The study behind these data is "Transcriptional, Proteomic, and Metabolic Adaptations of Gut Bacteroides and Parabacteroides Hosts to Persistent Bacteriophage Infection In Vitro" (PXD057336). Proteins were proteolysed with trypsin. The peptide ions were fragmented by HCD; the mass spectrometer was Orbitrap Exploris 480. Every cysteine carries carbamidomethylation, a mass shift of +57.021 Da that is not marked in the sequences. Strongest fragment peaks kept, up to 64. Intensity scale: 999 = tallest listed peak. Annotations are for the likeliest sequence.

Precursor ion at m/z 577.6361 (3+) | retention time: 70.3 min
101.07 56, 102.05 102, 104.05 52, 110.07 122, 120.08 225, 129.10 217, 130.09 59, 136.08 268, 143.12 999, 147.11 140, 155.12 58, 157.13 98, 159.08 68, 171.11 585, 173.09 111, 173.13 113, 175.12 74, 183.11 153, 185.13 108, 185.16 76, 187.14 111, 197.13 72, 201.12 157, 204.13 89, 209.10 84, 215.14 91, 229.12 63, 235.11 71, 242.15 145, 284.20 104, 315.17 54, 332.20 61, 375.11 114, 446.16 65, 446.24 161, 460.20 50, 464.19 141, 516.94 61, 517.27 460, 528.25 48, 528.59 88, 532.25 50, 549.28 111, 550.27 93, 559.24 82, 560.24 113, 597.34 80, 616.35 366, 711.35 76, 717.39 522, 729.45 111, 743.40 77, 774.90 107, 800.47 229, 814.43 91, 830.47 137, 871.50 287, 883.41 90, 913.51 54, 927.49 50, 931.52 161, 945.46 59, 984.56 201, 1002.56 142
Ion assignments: 147.11: y1+ +K; 204.13: y2+ +G; 332.20: y3+ +Q; 446.24: y4+ +N; 517.27: y5+ +A; 616.35: y6+ +V; 717.39: y7+ +T; 830.47: y8+ +L; 931.52: y9+ +T; 1002.56: y10+ +A; 171.11: b2+ +GL; 242.15: b3+ +A; 129.10: y1-H2O+; 130.09: y1-NH3+; 315.17: y3-NH3+; 913.51: y9-H2O+; 883.41: b10-H2O+; 143.12: a2+; 157.13: LA-CO internal; 159.08: AS internal; 173.09: AT internal; 173.13: TV-CO internal; 183.11: TV-H2O internal; 185.13: LA internal; 187.14: TL-CO internal; 197.13: TL-H2O internal; 201.12: TV internal; 215.14: TL internal; 229.12: DI internal; 375.11: SGDD internal; 101.07: imm(Q)
Interpretation: GLASGDDIATLTVANQGK
Estimated probability: 99%
PTMs: none; Molecular formula: C72H123N21O28; Bond coverage: 12 of 17; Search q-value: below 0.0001; Protein match: RagB/SusD family nutrient uptake outer membrane protein (DWX27_11320, A0AAQ0LNP2); Taxon: Bacteroides intestinalis